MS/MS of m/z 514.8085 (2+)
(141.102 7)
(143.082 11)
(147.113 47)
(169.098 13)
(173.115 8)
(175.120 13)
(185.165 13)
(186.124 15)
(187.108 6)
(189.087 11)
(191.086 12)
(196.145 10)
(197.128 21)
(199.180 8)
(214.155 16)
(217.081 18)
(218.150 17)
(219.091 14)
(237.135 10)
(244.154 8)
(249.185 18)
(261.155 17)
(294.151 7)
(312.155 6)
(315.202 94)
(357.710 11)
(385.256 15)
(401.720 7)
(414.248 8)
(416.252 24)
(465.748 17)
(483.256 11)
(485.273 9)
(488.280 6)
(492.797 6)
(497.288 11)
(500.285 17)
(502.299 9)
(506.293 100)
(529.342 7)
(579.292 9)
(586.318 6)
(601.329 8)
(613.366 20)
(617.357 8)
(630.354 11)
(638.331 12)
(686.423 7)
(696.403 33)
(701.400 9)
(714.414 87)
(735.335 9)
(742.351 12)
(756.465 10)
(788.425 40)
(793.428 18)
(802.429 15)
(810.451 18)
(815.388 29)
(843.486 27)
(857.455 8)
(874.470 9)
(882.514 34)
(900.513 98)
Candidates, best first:
* KGSGGLITPAK (0.99)
PTMs: none; Formula: C45H81N13O14; Calculated monoisotopic mass: 1027.6026 Da; Precursor error: -0.1 ppm; Intensity explained: 55%; Bonds covered: 8 of 10
Ions assigned:
147.11 → y1
169.10 → b2-NH3
186.12 → b2
218.15 → y2
315.20 → y3
357.71 → b8^2
416.25 → y4
483.26 → b6-NH3
500.29 → b6
506.29 → precursor-NH3^2
529.34 → y5
613.37 → b7
686.42 → a8
696.40 → b8-H2O
714.41 → b8
756.47 → y8
843.49 → y9
882.51 → b10
900.51 → y10

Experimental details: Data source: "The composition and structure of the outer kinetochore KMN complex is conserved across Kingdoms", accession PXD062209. The specimen is from Arabidopsis thaliana. Affinity purification coupled to mass spectrometry in Arabidopsis cell suspension cultures was used to define the composition of the outer kinetochore KMN complex in plants. DSN1, CSM1 (N- and C-terminal GSrhino fusions) and KNL1 (N-terminal fusion) served as baits, each purified in triplicate. Interactors were filtered against a large control AP-MS dataset of non-related baits. The sample: material: cell suspension culture; extract: GSrhino affinity purification, on-bead digest. Protease used: trypsin. Measurements were performed with Q Exactive as the instrument.